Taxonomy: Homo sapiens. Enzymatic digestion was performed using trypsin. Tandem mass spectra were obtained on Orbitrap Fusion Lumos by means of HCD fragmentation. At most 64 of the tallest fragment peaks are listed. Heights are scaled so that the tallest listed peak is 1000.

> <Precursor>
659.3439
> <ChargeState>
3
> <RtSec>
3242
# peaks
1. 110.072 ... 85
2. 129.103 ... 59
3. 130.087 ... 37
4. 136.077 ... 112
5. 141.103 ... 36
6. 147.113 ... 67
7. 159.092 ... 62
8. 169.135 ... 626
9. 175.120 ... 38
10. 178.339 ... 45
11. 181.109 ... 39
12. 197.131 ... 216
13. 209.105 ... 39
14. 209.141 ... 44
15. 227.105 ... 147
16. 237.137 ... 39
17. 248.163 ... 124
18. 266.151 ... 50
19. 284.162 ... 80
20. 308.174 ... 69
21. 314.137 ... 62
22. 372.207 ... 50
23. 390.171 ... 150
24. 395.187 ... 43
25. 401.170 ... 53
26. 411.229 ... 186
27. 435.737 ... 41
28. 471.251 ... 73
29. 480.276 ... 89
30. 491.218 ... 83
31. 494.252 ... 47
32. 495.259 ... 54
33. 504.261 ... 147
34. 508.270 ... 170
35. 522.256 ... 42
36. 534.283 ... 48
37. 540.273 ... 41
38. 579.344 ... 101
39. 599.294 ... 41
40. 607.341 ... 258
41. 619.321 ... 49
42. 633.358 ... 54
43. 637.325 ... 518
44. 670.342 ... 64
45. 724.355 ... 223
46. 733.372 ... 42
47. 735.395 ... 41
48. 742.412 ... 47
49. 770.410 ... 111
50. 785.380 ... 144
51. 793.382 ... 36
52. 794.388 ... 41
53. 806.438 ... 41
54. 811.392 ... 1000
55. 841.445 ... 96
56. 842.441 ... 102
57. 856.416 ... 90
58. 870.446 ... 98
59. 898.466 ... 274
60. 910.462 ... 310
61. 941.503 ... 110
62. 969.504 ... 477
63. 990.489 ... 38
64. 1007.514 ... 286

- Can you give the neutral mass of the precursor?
  By the relation M = (m/z − 1.00728) × 3, M is 1975.010 Da.

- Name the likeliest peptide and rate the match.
  LWAHVYAGAPVSSPEYTK
Estimated confidence: 99%

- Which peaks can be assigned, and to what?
  y7: 811.392
PV-CO internal: 169.135
y5: 637.325
b9: 969.504
y8: 910.462
y9: 1007.514
b8: 898.466
b5: 607.341
y6: 724.355
PV internal: 197.131
y3: 411.229
b4: 508.270
PEY internal: 390.171
y9++: 504.261
PE internal: 227.105
y2: 248.163
immonium Y: 136.077
b6: 770.410
a9: 941.503
b7 iso1: 842.441
a5: 579.344
b7: 841.445
a4: 480.276
immonium H: 110.072
PEYT internal: 491.218
PVS internal: 284.162
AHV internal: 308.174
y1: 147.113
immonium W: 159.092
SPE internal: 314.137
y1-H2O: 129.103
y9-H2O++: 495.259
SSPE internal: 401.170
PVS-H2O internal: 266.151
y5-H2O: 619.321
a6: 742.412
HV-CO internal: 209.141
WAH internal: 395.187
y4-H2O: 522.256
y4: 540.273
AH internal: 209.105
AH-CO internal: 181.109
HV internal: 237.137
y9-NH3: 990.489
y1-NH3: 130.087
y7-H2O: 793.382

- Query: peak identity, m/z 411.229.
  m/z 411.229: y3, the last 3 residues (YTK), charge 1+.

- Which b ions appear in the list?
  b4, b5, b6, b7, b8 and b9.

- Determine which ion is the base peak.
  m/z 811.392 is due to y7, that is, the last 7 residues (SSPEYTK), charge 1+.